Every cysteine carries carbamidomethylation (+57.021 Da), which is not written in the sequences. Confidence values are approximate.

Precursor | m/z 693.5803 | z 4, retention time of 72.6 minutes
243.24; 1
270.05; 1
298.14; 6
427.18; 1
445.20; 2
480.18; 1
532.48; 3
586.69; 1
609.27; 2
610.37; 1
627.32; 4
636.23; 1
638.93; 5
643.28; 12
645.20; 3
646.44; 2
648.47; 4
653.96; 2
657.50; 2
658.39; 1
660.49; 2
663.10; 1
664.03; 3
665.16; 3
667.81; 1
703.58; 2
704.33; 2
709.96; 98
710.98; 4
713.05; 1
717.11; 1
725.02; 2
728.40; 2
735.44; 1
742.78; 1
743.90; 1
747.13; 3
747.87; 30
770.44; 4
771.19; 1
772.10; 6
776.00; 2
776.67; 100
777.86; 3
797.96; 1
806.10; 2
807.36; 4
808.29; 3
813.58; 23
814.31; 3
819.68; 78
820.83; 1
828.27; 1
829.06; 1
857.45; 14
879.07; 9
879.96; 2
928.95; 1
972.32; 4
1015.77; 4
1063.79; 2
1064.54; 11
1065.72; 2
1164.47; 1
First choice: DSLESLPSSVTISEETCKPRGCRY
Posterior probability: 99%
Modified residues: only the fixed ones
Formula: C114H187N33O43S2
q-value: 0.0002
Species: Schizosaccharomyces pombe
Observed mass: 2770.292 Da
Labelled peaks:
243.24; 1 = n/a
270.05; 1 = n/a
298.14; 6 = b(3)-H2O
427.18; 1 = n/a
445.20; 2 = n/a
480.18; 1 = n/a
532.48; 3 = b(5)
586.69; 1 = n/a
609.27; 2 = n/a
610.37; 1 = n/a
627.32; 4 = b(6)-H2O
636.23; 1 = n/a
638.93; 5 = n/a
643.28; 12 = n/a
645.20; 3 = b(6)
646.44; 2 = n/a
648.47; 4 = y(16)+++
653.96; 2 = n/a
657.50; 2 = n/a
658.39; 1 = n/a
660.49; 2 = n/a
663.10; 1 = n/a
664.03; 3 = y(10)++
665.16; 3 = n/a
667.81; 1 = n/a
703.58; 2 = n/a
704.33; 2 = n/a
709.96; 98 = y(18)+++
710.98; 4 = n/a
713.05; 1 = n/a
717.11; 1 = n/a
725.02; 2 = n/a
728.40; 2 = y(11)++
735.44; 1 = n/a
742.78; 1 = n/a
743.90; 1 = n/a
747.13; 3 = n/a
747.87; 30 = n/a
770.44; 4 = n/a
771.19; 1 = n/a
772.10; 6 = y(12)++
776.00; 2 = n/a
776.67; 100 = y(20)+++
777.86; 3 = n/a
797.96; 1 = n/a
806.10; 2 = n/a
807.36; 4 = n/a
808.29; 3 = n/a
813.58; 23 = y(21)-H2O+++
814.31; 3 = n/a
819.68; 78 = y(21)+++
820.83; 1 = n/a
828.27; 1 = n/a
829.06; 1 = n/a
857.45; 14 = y(22)+++
879.07; 9 = y(14)++
879.96; 2 = n/a
928.95; 1 = n/a
972.32; 4 = y(16)++
1015.77; 4 = n/a
1063.79; 2 = n/a
1064.54; 11 = n/a
1065.72; 2 = n/a
1164.47; 1 = n/a

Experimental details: Sample source (organism): Schizosaccharomyces pombe OY26. Sample conditions: strain: oy26; material: whole cell lysate; extract: in-gel digest with AspN. Digestion enzyme: Asp-N. Instrument and fragmentation method: LTQ Orbitrap Elite, CID. Fragment m/z values are accurate only to about 0.5.